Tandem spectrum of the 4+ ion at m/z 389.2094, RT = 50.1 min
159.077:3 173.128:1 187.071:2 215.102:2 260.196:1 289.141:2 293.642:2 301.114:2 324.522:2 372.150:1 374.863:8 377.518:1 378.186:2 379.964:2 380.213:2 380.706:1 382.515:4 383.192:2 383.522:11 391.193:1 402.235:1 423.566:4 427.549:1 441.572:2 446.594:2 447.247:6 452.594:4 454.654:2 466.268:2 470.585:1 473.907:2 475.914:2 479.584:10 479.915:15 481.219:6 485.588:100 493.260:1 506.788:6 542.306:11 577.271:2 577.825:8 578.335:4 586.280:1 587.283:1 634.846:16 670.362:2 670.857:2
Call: VN(deam)ANAAARPYHIQK, good, 85%
Monoisotopic mass: 1552.8110 Da
Explained intensity: 61%
Backbone bonds with an ion: 6 of 13
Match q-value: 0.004
Measured neutral mass: 1552.808 Da
Residues whose order the peaks leave open: A7-K14
Marked peaks: internal N(deam)A-CO 159.077; internal N(deam)A 187.071; b2 215.102; internal N(deam)AN 301.114; internal N(deam)ANA 372.150; y11^3+ 423.566; y12^3+ 447.247; y13^3+ 485.588; y8^2+ 506.788; y9^2+ 542.306; y10^2+ 577.825; y11^2+ 634.846; y12^2+ 670.362

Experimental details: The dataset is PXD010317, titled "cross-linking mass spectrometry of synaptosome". Sample from Mus musculus. Sample details: run type: fraction series; strain: C57BL/6; material: hippocampus; extract: synaptosome fraction; treatment: DSSO cross-linking; fraction: SCX fraction 18. The protein sample was treated with trypsin for digestion. Fragmentation was carried out by CID, with LTQ Orbitrap Elite as the instrument.